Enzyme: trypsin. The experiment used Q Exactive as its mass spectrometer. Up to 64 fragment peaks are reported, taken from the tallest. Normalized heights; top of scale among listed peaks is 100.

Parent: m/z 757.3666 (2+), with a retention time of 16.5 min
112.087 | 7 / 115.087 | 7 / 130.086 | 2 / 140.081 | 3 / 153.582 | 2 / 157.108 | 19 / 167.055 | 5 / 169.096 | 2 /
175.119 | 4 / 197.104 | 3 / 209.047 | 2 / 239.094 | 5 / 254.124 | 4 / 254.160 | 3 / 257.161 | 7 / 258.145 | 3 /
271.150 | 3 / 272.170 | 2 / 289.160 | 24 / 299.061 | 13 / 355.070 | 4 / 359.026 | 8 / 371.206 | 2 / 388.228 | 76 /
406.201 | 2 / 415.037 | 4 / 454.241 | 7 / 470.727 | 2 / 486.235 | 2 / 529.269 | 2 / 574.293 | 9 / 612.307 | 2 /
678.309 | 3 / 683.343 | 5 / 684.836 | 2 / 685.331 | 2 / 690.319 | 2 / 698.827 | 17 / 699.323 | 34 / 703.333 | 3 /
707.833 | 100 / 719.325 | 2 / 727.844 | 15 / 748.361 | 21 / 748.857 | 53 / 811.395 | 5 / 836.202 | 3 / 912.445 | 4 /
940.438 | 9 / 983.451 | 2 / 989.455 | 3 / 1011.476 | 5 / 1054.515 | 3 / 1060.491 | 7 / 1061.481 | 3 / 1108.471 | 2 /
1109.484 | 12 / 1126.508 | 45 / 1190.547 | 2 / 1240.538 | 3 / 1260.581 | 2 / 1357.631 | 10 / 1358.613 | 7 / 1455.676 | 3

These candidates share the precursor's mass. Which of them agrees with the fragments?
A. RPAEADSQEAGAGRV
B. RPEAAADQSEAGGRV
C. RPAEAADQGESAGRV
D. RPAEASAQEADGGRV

Option: D; peptide: RPAEASAQEADGGRV. The b and y ions that match come to 8 for A, 10 for B, 8 for C and 19 for D.

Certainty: very high
Interpreted peaks: {"112.087": "immonium R-NH3", "169.096": "PA internal", "254.160": "b2", "257.161": "y2-NH3", "271.150": "GGR internal", "371.206": "y4-NH3", "388.228": "y4", "406.201": "b8++", "454.241": "b4", "470.727": "b9++", "486.235": "y5-NH3", "574.293": "y6", "612.307": "b6", "683.343": "b7", "685.331": "y7-H2O", "690.319": "b14-NH3++", "698.827": "b14++", "703.333": "y7", "748.361": "precursor-H2O++", "748.857": "precursor-NH3++", "811.395": "b8", "912.445": "a9", "940.438": "b9", "989.455": "y10", "1011.476": "b10", "1060.491": "y11", "1109.484": "b11-NH3", "1126.508": "b11", "1240.538": "b13", "1260.581": "y13", "1357.631": "y14"}